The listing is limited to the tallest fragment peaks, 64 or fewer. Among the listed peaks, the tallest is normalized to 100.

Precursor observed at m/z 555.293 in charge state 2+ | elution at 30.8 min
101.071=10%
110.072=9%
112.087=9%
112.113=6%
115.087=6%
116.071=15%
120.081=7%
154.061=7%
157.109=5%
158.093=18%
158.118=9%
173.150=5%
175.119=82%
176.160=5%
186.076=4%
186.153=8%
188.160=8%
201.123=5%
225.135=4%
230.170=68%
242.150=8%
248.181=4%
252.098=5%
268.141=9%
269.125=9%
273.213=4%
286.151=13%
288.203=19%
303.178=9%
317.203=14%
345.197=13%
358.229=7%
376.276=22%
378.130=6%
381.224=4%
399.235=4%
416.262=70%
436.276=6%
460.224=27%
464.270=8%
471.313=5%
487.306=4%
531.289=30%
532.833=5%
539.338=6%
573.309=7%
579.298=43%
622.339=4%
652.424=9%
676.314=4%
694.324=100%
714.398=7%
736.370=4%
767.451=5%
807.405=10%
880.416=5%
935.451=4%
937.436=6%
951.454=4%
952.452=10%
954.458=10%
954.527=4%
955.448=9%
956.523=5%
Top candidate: (tmt)-SFDDLQR
Confidence in the match: 99%
Mods: a TMT 6/10/11-plex tag on the N-terminus
Formula: C45[13C]4H77N12[15N]O16
Backbone bonds with an ion: 6 of 6
Organism: Mus musculus
Measured neutral mass: 1108.571 Da
Annotation:
101.071=10% <Q immonium>
110.072=9% <?>
112.087=9% <R-NH3 immonium>
112.113=6% <?>
115.087=6% <?>
116.071=15% <?>
120.081=7% <F immonium>
154.061=7% <?>
157.109=5% <y1-H2O>
158.093=18% <y1-NH3>
158.118=9% <?>
173.150=5% <?>
175.119=82% <y1>
176.160=5% <?>
186.076=4% <?>
186.153=8% <?>
188.160=8% <?>
201.123=5% <?>
225.135=4% <?>
230.170=68% <tag ion>
242.150=8% <internal-LQ>
248.181=4% <?>
252.098=5% <?>
268.141=9% <?>
269.125=9% <?>
273.213=4% <?>
286.151=13% <y2-NH3>
288.203=19% <?>
303.178=9% <y2>
317.203=14% <b1>
345.197=13% <?>
358.229=7% <?>
376.276=22% <?>
378.130=6% <internal-FDD>
381.224=4% <?>
399.235=4% <y3-NH3>
416.262=70% <y3>
436.276=6% <a2>
460.224=27% <?>
464.270=8% <b2>
471.313=5% <?>
487.306=4% <?>
531.289=30% <y4>
532.833=5% <?>
539.338=6% <?>
573.309=7% <?>
579.298=43% <b3>
622.339=4% <?>
652.424=9% <?>
676.314=4% <b4-H2O>
694.324=100% <b4>
714.398=7% <?>
736.370=4% <?>
767.451=5% <?>
807.405=10% <b5>
880.416=5% <?>
935.451=4% <?>
937.436=6% <?>
951.454=4% <?>
952.452=10% <?>
954.458=10% <?>
954.527=4% <?>
955.448=9% <?>
956.523=5% <?>

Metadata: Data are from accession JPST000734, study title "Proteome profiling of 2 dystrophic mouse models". Derived from Mus musculus. The sample: strain: C57BL/6 background; material: tibialis anterior muscle; health: mixed: healthy and Duchenne muscular dystrophy models; time: 80 weeks of age; multiplexed genotypes: wild type, mdx, mdx52 (3 mice each); fraction: IEF fraction 23. Proteins were subjected to digestion with trypsin. MS instrument: Q Exactive | fragmentation: HCD.